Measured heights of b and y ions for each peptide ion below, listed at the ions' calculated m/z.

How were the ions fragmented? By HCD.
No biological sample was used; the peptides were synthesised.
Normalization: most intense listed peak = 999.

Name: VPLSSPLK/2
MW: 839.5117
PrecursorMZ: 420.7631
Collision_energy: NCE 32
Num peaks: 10
147.113 170 y1+
197.128 80 b2+
260.197 20 y2+
310.213 10 b3+
357.250 310 y3+
371.229 999 y7++
444.282 100 y4+
531.314 639 y5+
644.398 639 y6+
741.451 420 y7+

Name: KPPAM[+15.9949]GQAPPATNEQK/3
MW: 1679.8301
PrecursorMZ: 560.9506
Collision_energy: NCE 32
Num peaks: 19
147.113 50 y1+
226.155 80 b2+
271.144 40 b5++
275.171 50 y2+
299.655 40 b6++
363.684 110 b7++
394.201 200 y7++
399.202 80 b8++
442.727 999 y8++
447.729 40 b9++
518.257 40 y4+
541.280 50 b5+
619.305 90 y5+
690.342 120 y6+
726.360 170 b7+
787.394 809 y7+
797.397 569 b8+
884.447 450 y8+
955.484 40 y9+

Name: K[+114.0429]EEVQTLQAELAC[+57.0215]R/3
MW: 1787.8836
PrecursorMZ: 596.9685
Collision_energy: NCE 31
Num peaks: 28
175.119 140 y1+
260.139 20 y4++
300.653 20 b4++
335.150 140 y2+
360.179 10 y6++
364.682 90 b5++
372.188 70 b2+
406.187 599 y3+
415.206 440 b6++
424.208 40 y7++
471.748 40 b7++
480.750 20 y8++
501.230 100 b3+
519.271 480 y4+
535.777 40 b8++
571.296 80 b9++
600.299 230 b4+
648.313 539 y5+
719.350 999 y6+
728.357 250 b5+
829.405 659 b6+
847.409 889 y7+
942.489 160 b7+
960.493 70 y8+
1061.541 40 y9+
1070.548 30 b8+
1141.585 10 b9+
1270.627 10 b10+

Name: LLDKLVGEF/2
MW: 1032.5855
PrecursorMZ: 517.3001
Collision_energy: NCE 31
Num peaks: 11
166.086 979 y1+
227.175 200 b2+
470.297 210 b4+
564.303 130 y5+
583.381 210 b5+
682.450 230 b6+
692.398 130 y6+
739.471 180 b7+
807.425 999 y7+
868.514 250 b8+
920.509 240 y8+

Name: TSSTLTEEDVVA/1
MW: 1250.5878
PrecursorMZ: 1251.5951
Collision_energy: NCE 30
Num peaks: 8
189.087 150 b2+
377.167 230 b4+
490.251 480 b5+
591.298 400 b6+
720.341 230 b7+
849.384 380 b8+
964.411 999 b9+
1063.479 280 b10+

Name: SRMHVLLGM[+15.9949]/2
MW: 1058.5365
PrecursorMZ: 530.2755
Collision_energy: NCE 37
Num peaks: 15
166.053 999 y1+
223.075 699 y2+
244.140 60 b2+
256.624 190 b4++
306.158 490 b5++
336.159 120 y3+
362.700 260 b6++
375.181 30 b3+
447.753 30 b8++
449.243 30 y4+
512.240 739 b4+
611.308 649 b5+
724.392 519 b6+
837.476 240 b7+
894.498 150 b8+

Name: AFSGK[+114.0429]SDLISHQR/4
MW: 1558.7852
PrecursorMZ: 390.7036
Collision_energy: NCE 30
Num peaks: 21
175.119 100 y1+
219.113 140 b2+
220.622 90 y3++
264.138 150 y4++
303.178 140 y2+
320.680 90 y5++
377.222 90 y6++
399.883 70 y9+++
418.890 20 y10+++
434.735 60 y7++
440.236 250 y3+
447.901 20 y11+++
478.251 320 y8++
527.268 999 y4+
599.320 100 y9++
627.831 40 y10++
640.353 270 y5+
671.347 30 y11++
753.437 90 y6+
868.464 60 y7+
955.496 120 y8+